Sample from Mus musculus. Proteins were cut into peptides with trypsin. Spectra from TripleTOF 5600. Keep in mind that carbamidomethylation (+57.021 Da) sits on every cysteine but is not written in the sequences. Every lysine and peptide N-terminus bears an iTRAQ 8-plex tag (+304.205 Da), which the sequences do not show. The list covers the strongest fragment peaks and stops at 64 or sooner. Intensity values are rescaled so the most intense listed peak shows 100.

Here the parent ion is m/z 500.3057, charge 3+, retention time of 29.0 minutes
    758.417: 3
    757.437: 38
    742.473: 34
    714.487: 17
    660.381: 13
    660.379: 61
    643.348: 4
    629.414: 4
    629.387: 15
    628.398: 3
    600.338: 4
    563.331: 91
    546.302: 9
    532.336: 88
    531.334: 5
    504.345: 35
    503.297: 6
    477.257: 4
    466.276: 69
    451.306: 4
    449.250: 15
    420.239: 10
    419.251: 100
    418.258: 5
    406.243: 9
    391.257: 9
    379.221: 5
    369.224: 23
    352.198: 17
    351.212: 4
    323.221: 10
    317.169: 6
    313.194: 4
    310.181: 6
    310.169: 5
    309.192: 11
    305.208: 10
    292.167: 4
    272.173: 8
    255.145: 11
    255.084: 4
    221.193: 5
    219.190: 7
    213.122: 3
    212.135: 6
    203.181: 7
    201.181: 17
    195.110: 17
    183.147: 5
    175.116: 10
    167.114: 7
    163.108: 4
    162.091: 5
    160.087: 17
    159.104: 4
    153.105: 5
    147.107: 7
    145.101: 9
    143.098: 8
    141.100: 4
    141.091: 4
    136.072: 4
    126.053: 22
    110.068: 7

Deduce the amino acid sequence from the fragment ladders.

The neutral mass is 1497.895 Da for the 3+ precursor at m/z 500.3057.

From a start of water plus a proton (19.018), the y ions read from the C-terminal end:
y1 175.116: +156.098 = R
y2 272.173: +97.057 = P
y3 369.224: +97.051 = P
y4 466.276: +97.052 = P
y5 563.331: +97.055 = P
y6 660.381: +97.050 = P
y7 757.437: +97.056 = P
From: last y ion; to: whole peptide (MH+); difference: 741.47 = a gap, not read here

Reading from the N-terminal end, the b series starts at a proton (1.007):
b1 419.251: +418.244 = N with the terminal +304.21
b2 532.336: +113.085 = L/I
b3 629.387: +97.051 = P
b4 742.473: +113.086 = L/I

NLPLPPPPPPR is the matched peptide, and its calculated mass is 1497.897 Da. Note that the steps do not separate L from I.

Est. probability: 99%
Assignments: 175.116 is y1, 272.173 is y2, 369.224 is y3, 466.276 is y4, 563.331 is y5, 660.381 is y6, 757.437 is y7, 379.221 is y7(2+), 419.251 is b1, 532.336 is b2, 629.387 is b3, 742.473 is b4, 255.145 is y2-17, 351.212 is y3-18, 352.198 is y3-17, 449.250 is y4-17, 546.302 is y5-17, 643.348 is y6-17, 391.257 is a1, 504.345 is a2, 195.110 is int(PP), 292.167 is int(PPP)